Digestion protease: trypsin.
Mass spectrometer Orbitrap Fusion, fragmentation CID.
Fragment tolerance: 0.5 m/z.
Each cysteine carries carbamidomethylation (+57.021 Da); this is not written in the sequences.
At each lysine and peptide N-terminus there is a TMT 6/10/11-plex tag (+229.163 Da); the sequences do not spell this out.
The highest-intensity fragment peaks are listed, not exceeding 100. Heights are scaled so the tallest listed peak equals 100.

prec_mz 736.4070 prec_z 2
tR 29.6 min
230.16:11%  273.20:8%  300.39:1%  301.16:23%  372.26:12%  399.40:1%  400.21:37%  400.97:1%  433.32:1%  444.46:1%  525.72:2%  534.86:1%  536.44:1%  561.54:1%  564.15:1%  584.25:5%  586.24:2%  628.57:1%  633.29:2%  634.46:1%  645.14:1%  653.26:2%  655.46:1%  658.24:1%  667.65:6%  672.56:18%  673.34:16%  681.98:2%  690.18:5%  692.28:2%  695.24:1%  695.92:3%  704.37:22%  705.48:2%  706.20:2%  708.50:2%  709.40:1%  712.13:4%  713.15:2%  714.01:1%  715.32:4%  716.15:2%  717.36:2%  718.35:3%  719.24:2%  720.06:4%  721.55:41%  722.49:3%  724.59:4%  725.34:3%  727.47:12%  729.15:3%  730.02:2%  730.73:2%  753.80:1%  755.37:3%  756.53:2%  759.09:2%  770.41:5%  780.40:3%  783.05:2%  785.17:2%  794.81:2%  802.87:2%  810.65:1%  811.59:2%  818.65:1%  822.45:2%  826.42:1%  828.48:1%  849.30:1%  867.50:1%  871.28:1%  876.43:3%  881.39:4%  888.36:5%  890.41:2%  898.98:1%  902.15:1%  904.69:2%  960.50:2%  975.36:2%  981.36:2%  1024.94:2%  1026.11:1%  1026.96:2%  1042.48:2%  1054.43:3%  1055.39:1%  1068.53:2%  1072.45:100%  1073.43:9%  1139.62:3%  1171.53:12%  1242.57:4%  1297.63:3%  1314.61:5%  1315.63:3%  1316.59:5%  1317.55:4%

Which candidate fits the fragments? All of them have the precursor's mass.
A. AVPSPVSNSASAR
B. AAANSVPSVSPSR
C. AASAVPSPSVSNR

Answer: A

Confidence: 0.99
Fragment annotation:
- 273.20: a1
- 301.16: b1
- 372.26: a2
- 400.21: b2
- 584.25: b4
- 727.47: parent-H2O++
- 780.40: b6
- 888.36: y9
- 975.36: y10
- 1054.43: y11-H2O
- 1055.39: y11-H2O iso1
- 1072.45: y11
- 1073.43: y11 iso1
- 1139.62: b10
- 1171.53: y12
- 1297.63: b12